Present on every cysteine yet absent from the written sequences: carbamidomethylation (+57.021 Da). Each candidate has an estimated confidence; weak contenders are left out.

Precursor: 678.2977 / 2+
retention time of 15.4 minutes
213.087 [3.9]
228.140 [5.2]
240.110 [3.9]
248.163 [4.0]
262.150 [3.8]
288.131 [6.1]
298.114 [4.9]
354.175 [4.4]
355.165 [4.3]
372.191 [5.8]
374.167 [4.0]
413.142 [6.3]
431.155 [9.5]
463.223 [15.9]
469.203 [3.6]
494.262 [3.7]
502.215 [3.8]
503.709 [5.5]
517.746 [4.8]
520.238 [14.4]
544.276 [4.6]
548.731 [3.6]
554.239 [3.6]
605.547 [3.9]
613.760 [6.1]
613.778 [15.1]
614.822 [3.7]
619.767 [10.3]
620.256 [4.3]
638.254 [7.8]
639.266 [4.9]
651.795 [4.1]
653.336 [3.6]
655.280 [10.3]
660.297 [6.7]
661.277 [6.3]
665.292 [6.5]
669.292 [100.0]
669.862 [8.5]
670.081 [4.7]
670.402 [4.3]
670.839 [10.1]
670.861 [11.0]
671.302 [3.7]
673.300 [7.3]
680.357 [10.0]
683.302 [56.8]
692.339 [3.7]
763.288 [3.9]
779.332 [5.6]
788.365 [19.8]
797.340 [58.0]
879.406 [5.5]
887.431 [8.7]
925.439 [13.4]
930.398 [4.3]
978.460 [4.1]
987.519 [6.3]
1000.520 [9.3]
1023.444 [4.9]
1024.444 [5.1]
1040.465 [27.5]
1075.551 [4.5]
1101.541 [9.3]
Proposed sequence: EWDKNYEESR
Posterior probability: 0.99
Theoretical neutral mass: 1354.5790 Da; Share of listed intensity explained: 59%; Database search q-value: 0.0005; Order not fixed by the main ion series: S9-R10
Assigned peaks:
213.087 [3.9] [n/a]
228.140 [5.2] [n/a]
240.110 [3.9] [n/a]
248.163 [4.0] [n/a]
262.150 [3.8] [y2]
288.131 [6.1] [a2]
298.114 [4.9] [b2-H2O]
354.175 [4.4] [n/a]
355.165 [4.3] [n/a]
372.191 [5.8] [n/a]
374.167 [4.0] [y3-NH3]
413.142 [6.3] [b3-H2O]
431.155 [9.5] [b3]
463.223 [15.9] [y7++]
469.203 [3.6] [n/a]
494.262 [3.7] [n/a]
502.215 [3.8] [n/a]
503.709 [5.5] [n/a]
517.746 [4.8] [n/a]
520.238 [14.4] [y4]
544.276 [4.6] [n/a]
548.731 [3.6] [n/a]
554.239 [3.6] [n/a]
605.547 [3.9] [n/a]
613.760 [6.1] [n/a]
613.778 [15.1] [y9++]
614.822 [3.7] [n/a]
619.767 [10.3] [n/a]
620.256 [4.3] [n/a]
638.254 [7.8] [n/a]
639.266 [4.9] [n/a]
651.795 [4.1] [n/a]
653.336 [3.6] [n/a]
655.280 [10.3] [b5-H2O]
660.297 [6.7] [n/a]
661.277 [6.3] [n/a]
665.292 [6.5] [y5-H2O]
669.292 [100.0] [precursor-H2O++]
669.862 [8.5] [n/a]
670.081 [4.7] [n/a]
670.402 [4.3] [n/a]
670.839 [10.1] [n/a]
670.861 [11.0] [n/a]
671.302 [3.7] [n/a]
673.300 [7.3] [b5]
680.357 [10.0] [n/a]
683.302 [56.8] [y5]
692.339 [3.7] [n/a]
763.288 [3.9] [n/a]
779.332 [5.6] [y6-H2O]
788.365 [19.8] [n/a]
797.340 [58.0] [y6]
879.406 [5.5] [n/a]
887.431 [8.7] [n/a]
925.439 [13.4] [y7]
930.398 [4.3] [n/a]
978.460 [4.1] [n/a]
987.519 [6.3] [n/a]
1000.520 [9.3] [n/a]
1023.444 [4.9] [y8-NH3]
1024.444 [5.1] [y8-NH3 M+1]
1040.465 [27.5] [y8]
1075.551 [4.5] [n/a]
1101.541 [9.3] [n/a]

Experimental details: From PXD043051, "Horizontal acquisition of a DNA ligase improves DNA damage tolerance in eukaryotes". Sample species: Adineta vaga. Conditions of this sample: material: whole animal soluble protein extract. The sample was digested using trypsin. Source instrument: timsTOF Pro.